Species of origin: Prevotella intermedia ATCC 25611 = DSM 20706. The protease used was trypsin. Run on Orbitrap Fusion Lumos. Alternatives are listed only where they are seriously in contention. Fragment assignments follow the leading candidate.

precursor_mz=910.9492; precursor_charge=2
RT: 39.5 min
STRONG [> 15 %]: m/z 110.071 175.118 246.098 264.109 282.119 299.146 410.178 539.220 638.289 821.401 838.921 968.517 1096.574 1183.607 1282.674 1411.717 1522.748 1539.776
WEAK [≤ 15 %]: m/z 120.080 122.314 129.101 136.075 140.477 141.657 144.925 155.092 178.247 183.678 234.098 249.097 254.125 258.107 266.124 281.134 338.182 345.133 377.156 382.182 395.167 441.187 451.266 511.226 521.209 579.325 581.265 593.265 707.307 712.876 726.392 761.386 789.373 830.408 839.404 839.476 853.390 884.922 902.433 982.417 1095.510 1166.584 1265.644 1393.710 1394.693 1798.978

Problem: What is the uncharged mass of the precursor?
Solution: 1819.884 Da, calculated as (m/z − 1.00728) × 2.

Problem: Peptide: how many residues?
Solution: It has 15 residues.

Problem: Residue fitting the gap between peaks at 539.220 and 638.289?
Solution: The gap is 99.069, which matches valine (V), residue mass 99.068.

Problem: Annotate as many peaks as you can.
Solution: y1 +R (175.12), y2 +Y (338.18), y3 +L (451.27), y4 +Q (579.33), y5 +F (726.39), y6 +L (839.48), y7 +E (968.52), y8 +Q (1096.57), y9 +S (1183.61), y10 +V (1282.67), y11 +E (1411.72), y12 +Q (1539.78), y13(2+) +H (838.92), b3 +GSH (282.12), b4 +Q (410.18), b5 +E (539.22), b6 +V (638.29), b9 +SQE (982.42), b10 +L (1095.51), y9-NH3 (1166.58), y10-NH3 (1265.64), y11-H2O (1393.71), y11-NH3 (1394.69), y12-NH3 (1522.75), y12-H2O(2+) (761.39), y13-NH3(2+) (830.41), b3-H2O (264.11), b5-H2O (521.21), b7-H2O (707.31), a3 (254.13), a4 (382.18), a5 (511.23), prec-NH3(2+) (902.43), QE internal (258.11), HQ internal (266.12), HQE-H2O internal (377.16), HQE internal (395.17), imm H (110.07), imm F (120.08), imm Y (136.08)

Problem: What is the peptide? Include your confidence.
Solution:
  GSHQEVSQELFQLYR (confidence 0.99)

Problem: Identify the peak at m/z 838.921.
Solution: m/z: 838.921 | Ion: y13(2+) | Description: the last 13 residues (HQEVSQELFQLYR), charge 2+